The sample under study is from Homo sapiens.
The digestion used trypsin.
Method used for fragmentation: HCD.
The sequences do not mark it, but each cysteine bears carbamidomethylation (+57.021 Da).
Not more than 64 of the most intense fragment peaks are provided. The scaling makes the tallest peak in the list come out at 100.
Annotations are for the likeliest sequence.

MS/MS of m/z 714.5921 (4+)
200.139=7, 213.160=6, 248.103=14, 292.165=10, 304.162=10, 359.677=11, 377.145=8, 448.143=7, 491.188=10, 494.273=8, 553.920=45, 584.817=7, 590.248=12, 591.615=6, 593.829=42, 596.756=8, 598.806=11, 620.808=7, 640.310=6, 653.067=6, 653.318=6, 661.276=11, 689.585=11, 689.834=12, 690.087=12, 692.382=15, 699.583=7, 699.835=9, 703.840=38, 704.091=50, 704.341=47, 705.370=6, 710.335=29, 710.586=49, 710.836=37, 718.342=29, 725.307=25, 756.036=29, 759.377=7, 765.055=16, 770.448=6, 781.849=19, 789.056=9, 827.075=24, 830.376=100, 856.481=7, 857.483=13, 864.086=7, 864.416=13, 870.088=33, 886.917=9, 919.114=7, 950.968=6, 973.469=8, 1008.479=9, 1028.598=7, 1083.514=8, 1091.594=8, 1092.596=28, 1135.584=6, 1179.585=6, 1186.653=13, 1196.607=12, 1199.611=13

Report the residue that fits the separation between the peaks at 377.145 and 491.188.
The spacing comes out at 114.043. That corresponds to asparagine (N), residue mass 114.043.

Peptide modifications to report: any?
Yes, record carbamylation on the N-terminus.

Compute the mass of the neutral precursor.
(m/z − 1.00728) × 4 = 2854.339 Da.

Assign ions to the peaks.
304.162 y2, 718.342 y5, 359.677 y5^2, 596.756 y9^2, 661.276 y10^2, 725.307 y11^2, 781.849 y12^2, 830.376 y13^2, 553.920 y13^3, 886.917 y14^2, 591.615 y14^3, 950.968 y15^2, 1008.479 y16^2, 756.036 y18^3, 789.056 y19^3, 827.075 y20^3, 870.088 y21^3, 919.114 y22^3, 689.585 y22^4, 248.103 b2, 377.145 b3, 491.188 b4, 1083.514 b9, 1196.607 b10, 598.806 b10^2, 1179.585 b10-NH3, 710.335 precursor-NH3^4, 213.160 int. VI, 494.273 int. IHDK, 689.834 y22^4 isotope, 690.087 y22^4 2nd isotope, 710.586 precursor-NH3^4 isotope, 710.836 precursor-NH3^4 2nd isotope

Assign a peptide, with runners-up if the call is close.
- (carb)-GFENVIHDKLPLQESEEEEREER, almost certain, 99%